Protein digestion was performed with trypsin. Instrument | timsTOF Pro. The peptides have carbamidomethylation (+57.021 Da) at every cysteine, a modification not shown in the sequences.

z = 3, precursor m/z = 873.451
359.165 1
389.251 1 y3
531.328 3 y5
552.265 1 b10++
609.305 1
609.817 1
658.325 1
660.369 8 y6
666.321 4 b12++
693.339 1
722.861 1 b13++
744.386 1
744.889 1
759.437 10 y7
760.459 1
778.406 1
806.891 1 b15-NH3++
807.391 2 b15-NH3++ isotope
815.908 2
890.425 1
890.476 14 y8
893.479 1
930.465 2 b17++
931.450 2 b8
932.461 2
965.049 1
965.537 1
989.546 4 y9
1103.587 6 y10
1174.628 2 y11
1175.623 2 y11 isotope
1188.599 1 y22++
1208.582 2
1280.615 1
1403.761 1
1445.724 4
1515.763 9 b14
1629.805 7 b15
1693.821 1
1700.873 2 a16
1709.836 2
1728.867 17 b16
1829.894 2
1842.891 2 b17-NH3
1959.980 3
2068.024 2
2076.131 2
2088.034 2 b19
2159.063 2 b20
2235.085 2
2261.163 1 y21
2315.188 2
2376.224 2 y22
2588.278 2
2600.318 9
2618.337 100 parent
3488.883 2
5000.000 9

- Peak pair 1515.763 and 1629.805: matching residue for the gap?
  The interval measures 114.042 and matches asparagine (N), residue mass 114.043.

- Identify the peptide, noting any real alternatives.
  IEDSKDDKTALDLANVMVEAATLR, firm, 99%

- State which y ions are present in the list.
  y3, y5, y6, y7, y8, y9, y10, y11, y21 and y22.

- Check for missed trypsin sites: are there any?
  2 (after K5 and K8).